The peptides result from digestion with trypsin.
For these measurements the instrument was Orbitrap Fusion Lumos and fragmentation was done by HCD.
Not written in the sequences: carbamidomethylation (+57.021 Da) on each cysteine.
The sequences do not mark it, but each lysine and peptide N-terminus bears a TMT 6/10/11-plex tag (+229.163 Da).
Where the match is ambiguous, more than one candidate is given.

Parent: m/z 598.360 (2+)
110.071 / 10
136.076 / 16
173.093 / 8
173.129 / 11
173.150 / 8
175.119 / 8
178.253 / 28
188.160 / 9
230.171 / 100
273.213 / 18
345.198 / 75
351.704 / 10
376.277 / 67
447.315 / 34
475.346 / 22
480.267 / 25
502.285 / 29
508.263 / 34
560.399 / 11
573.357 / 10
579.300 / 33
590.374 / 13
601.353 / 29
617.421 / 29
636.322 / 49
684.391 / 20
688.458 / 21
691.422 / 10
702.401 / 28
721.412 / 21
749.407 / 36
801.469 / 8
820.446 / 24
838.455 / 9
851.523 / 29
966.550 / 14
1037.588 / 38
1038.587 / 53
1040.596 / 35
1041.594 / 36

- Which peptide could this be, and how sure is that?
  DYAGLAK
Probability: 99%

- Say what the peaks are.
  136.076  Y immonium
230.171  cleaved tag
345.198  b(1)
376.277  y(1)
447.315  y(2)
480.267  a(2)
508.263  b(2)
560.399  y(3)
579.300  b(3)
617.421  y(4)
636.322  b(4)
688.458  y(5)
721.412  a(5)
749.407  b(5)
820.446  b(6)
851.523  y(6)

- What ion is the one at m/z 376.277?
  The ion observed at m/z 376.277 is y(1). It represents the last residue (K), charge 1+.